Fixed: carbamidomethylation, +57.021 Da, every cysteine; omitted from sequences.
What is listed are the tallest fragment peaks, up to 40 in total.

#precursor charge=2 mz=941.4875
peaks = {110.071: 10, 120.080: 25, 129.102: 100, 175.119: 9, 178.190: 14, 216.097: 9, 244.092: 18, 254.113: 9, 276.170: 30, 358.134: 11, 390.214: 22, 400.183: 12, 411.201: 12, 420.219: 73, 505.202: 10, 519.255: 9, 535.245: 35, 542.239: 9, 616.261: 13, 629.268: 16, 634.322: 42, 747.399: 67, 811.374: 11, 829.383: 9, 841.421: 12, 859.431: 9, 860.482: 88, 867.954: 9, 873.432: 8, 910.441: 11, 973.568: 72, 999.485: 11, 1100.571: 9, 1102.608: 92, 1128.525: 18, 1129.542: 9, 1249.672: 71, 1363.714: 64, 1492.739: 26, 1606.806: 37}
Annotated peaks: {"120.080": "imm F", "175.119": "y1", "216.097": "internal NE-CO", "244.092": "internal NE", "276.170": "b2", "358.134": "internal NEN", "390.214": "b3", "420.219": "y4", "505.202": "internal NENF", "519.255": "b4", "535.245": "y5", "747.399": "y7", "859.431": "y15-NH3++", "860.482": "y8", "867.954": "y15++", "973.568": "y9", "1102.608": "y10", "1249.672": "y11", "1363.714": "y12", "1606.806": "y14"}
Best candidate: FKNENFEIIIVDTSGR, probability 99%
Mods: none; Calculated mass: 1880.9632 Da; Explained intensity: 68%; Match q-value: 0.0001; Residues the ladder does not order: I10-V11, T13-G15

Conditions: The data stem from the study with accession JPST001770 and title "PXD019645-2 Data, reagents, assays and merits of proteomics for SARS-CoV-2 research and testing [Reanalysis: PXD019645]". The proteins were cleaved with trypsin. Tandem mass spectra were obtained on Orbitrap Fusion Lumos.